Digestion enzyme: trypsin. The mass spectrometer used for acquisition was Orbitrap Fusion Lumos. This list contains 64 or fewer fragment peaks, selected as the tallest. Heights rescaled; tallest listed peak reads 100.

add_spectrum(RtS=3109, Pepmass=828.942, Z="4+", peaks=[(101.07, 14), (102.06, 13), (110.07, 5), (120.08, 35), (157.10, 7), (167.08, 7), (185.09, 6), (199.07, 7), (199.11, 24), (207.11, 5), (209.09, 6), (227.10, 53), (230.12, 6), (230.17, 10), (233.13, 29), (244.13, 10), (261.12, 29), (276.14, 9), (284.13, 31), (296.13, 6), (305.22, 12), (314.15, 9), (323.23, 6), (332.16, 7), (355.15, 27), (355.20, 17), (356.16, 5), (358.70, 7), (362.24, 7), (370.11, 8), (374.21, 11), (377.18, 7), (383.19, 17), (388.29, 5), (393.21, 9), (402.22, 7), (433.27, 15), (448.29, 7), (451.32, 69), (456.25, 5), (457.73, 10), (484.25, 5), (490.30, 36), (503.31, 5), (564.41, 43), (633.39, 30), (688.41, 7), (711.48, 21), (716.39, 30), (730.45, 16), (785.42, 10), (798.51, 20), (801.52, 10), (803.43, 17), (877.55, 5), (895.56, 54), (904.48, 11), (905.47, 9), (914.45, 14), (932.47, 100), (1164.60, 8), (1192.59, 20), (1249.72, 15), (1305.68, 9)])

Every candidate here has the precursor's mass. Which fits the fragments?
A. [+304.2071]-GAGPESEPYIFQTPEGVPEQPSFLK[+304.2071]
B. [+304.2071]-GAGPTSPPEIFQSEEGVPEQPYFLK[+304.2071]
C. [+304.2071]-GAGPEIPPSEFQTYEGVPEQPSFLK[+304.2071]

Chosen: A ([+304.2071]-GAGPESEPYIFQTPEGVPEQPSFLK[+304.2071]). b and y ions that find a matching peak: 15 for A, 6 for B and 11 for C.

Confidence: 0.99
Fragment ions: immonium Q (101.07); immonium E (102.06); immonium F (120.08); int GV (157.10); int PS-18 (167.08); int PS (185.09); int TP (199.11); int PE-18 (209.09); int PE (227.10); int QT (230.12); int PY-28 (233.13); int PY (261.12); int FQ (276.14); int GPE (284.13); tag ion (305.22); int PSF-18 (314.15); int PSF (332.16); b1 (362.24); int PYI (374.21); int FQT (377.18); int PEGV (383.19); b2 (433.27); y5^2 (448.29); y1 (451.32); b3 (490.30); y6-18^2 (503.31); y2 (564.41); y3 (711.48); b5 (716.39); b6-18 (785.42); y4 (798.51); b6 (803.43); y5-18 (877.55); y5 (895.56); b7-18 (914.45); b7 (932.47); b9 (1192.59); y8 (1249.72); b10 (1305.68)